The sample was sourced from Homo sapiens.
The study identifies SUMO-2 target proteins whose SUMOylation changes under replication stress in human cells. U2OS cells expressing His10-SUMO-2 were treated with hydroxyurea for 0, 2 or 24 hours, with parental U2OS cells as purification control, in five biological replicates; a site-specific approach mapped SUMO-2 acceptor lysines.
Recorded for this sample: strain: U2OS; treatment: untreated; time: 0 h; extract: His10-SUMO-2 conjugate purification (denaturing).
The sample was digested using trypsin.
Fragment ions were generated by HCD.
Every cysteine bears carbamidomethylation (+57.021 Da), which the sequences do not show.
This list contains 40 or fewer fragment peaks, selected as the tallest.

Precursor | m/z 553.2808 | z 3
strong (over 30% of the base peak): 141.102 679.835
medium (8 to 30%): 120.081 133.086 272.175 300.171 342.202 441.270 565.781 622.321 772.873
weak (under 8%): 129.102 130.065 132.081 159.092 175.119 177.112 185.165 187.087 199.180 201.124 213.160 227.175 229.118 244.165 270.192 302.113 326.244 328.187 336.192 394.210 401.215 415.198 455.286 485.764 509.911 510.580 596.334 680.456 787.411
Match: LWDLCGGWLRPER
ID confidence: 99%
Calculated monoisotopic mass: 1656.8195 Da
Bonds covered: 7 of 12
Protein: Zinc finger protein 496 (ZNF496, Q96IT1)
Taxon: Homo sapiens
Order not shown by the fragments: G6-R10, P11-E12
Marked peaks:
y11++ 679.835
y12++ 772.873
y10++ 622.321
a2+ 272.175
y9++ 565.781
b2+ 300.171
b3+ 415.198
y1+ 175.119
imm W 159.092
internal-DL 229.118
y8++ 485.764
internal-WD 302.113
internal-LR 270.192
internal-DL-CO 201.124
y3+ 401.215